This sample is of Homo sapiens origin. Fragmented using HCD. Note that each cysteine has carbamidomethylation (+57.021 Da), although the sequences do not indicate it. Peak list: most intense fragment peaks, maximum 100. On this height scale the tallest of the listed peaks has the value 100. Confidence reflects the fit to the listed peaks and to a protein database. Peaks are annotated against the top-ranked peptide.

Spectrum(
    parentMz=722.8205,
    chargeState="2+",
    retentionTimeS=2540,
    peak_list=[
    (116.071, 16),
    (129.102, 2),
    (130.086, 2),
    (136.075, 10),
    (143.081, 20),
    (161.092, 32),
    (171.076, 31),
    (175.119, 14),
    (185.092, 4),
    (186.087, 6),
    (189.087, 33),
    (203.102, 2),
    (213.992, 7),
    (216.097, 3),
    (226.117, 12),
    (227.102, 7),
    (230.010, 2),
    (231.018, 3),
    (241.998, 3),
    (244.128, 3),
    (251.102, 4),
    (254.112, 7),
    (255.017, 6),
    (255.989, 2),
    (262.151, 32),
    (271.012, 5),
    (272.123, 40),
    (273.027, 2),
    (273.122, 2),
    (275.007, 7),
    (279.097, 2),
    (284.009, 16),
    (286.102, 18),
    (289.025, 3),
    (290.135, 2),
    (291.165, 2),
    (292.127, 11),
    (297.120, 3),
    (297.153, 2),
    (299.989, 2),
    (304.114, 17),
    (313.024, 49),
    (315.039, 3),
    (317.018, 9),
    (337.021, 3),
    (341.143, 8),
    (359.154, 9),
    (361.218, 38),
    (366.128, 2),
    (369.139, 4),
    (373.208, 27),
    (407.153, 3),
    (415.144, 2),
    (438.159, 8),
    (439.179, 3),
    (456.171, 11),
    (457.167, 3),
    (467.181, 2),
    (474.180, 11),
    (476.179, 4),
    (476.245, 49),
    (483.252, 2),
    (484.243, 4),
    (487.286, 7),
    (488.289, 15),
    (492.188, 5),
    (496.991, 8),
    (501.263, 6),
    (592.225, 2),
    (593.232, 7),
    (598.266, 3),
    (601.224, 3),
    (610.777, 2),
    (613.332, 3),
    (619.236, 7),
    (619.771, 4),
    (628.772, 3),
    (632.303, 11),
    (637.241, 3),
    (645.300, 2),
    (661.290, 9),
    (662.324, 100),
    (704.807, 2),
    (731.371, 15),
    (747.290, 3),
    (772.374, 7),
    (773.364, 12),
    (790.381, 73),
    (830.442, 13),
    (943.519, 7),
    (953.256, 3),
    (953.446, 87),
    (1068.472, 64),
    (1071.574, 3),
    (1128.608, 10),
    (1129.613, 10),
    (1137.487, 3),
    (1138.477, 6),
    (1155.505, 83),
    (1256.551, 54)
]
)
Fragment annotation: y1 at 175.119, y2 at 262.151, y3 at 361.218, y4 at 476.245, y5 at 662.324, y6 at 790.381, y7 at 953.446, y8 at 1068.472, y9 at 1155.505, y10 at 1256.551, b2 at 189.087, b3 at 290.135, b5 at 492.188, y5-NH3 at 645.300, y6-H2O at 772.374, y9-H2O at 1137.487, y9-NH3 at 1138.477, y10-H2O++ at 619.771, b2-H2O at 171.076, b3-H2O at 272.123, b4-H2O at 359.154, b5-H2O at 474.180, b6-H2O at 637.241, a2 at 161.092, int TT-H2O at 185.092, int TT at 203.102, int DY-CO at 251.102, int DY at 279.097, int TSD-H2O at 286.102, int YQ at 292.127, int TSD at 304.114, int SDY at 366.128, int DYQ at 407.153, int DYQW at 593.232, immonium Y at 136.075
What it could be:
#1 STTSDYQWDVSR, confident, 99%
Modified residues: none
Formula: C61H89N17O24
Share of listed intensity explained: 66%
Bond coverage: 10 of 11
From protein: Protein LYRIC (MTDH, Q86UE4)
Residues whose order the peaks leave open: S1-T2